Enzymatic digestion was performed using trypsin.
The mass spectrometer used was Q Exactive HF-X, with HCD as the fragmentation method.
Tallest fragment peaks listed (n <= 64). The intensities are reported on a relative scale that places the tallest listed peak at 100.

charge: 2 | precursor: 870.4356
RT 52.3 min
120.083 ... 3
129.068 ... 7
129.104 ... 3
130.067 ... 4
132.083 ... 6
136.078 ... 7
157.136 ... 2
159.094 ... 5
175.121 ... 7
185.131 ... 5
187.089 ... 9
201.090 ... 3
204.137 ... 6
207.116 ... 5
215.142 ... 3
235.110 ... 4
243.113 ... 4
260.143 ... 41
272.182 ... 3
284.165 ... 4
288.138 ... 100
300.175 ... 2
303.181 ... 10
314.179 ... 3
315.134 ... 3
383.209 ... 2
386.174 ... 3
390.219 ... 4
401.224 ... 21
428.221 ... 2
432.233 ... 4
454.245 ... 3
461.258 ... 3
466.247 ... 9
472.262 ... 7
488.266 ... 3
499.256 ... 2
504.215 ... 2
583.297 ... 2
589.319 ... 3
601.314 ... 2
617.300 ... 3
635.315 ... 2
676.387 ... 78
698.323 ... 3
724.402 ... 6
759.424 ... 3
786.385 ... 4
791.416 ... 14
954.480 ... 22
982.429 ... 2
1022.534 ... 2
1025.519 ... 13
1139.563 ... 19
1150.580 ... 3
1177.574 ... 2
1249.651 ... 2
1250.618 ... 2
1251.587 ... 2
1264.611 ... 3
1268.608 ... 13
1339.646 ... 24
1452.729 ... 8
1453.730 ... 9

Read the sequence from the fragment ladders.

The precursor sits at m/z 870.4356 with charge 2+, so the neutral mass is 1738.857 Da.

Beginning at water plus a proton (19.018), read the y ions from the C-terminus:
y1 175.121: +156.103 = R
y ion 303.181: +128.060 = possibly Q, or A + G (order not shown)
y ion 466.247: +163.066 = Y
y ion 676.387: +210.140 = possibly L/I + P (order not shown)
y ion 791.416: +115.029 = D
y ion 954.480: +163.064 = Y
y ion 1025.519: +71.039 = A
y ion 1139.563: +114.044 = N
y ion 1268.608: +129.045 = E
y ion 1339.646: +71.038 = A
y ion 1452.729: +113.083 = L/I
From the end of the y ladder to the whole peptide (MH+): 287.13 = possibly M + R, or T + W (order not shown)

With a proton (1.007) as the starting point, the b ladder from the N-terminus reads:
b2 288.138: +287.131 = possibly M + R, or T + W (order not shown)
b3 401.224: +113.086 = L/I
b4 472.262: +71.038 = A
b ion 786.385: +314.123 = possibly Q + W (order not shown)

These singly charged ions give only part of the sequence: <gap 287.131>LAENAYD<gap 210.140>Y<gap 128.060>R. I and L are not distinguished.

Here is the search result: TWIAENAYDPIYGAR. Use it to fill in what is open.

- TW: calculated 287.127, observed 287.131
- PI: calculated 210.137, observed 210.140
- GA: calculated 128.059, observed 128.060
Calculated mass 1738.831 Da; observed 1738.857 Da.

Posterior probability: 0.99
Peak annotations: [(129.068, "int(GA)"), (136.078, "immonium Y"), (157.136, "int(IA-CO)"), (159.094, "immonium W"), (175.121, "y1"), (185.131, "int(IA)"), (201.090, "int(AE)"), (207.116, "int(AY-CO)"), (235.110, "int(AY)"), (260.143, "a2"), (272.182, "int(WI-CO)"), (288.138, "b2"), (300.175, "int(WI)"), (303.181, "y3"), (315.134, "int(AEN)"), (383.209, "b3-H2O"), (386.174, "int(AENA)"), (401.224, "b3"), (428.221, "int(IAEN)"), (466.247, "y4"), (472.262, "b4"), (583.297, "b5-H2O"), (676.387, "y6"), (698.323, "b6-NH3"), (786.385, "b7"), (791.416, "y7"), (954.480, "y8"), (1025.519, "y9"), (1139.563, "y10"), (1251.587, "y11-NH3"), (1268.608, "y11"), (1339.646, "y12"), (1452.729, "y13"), (1453.730, "y13+i")]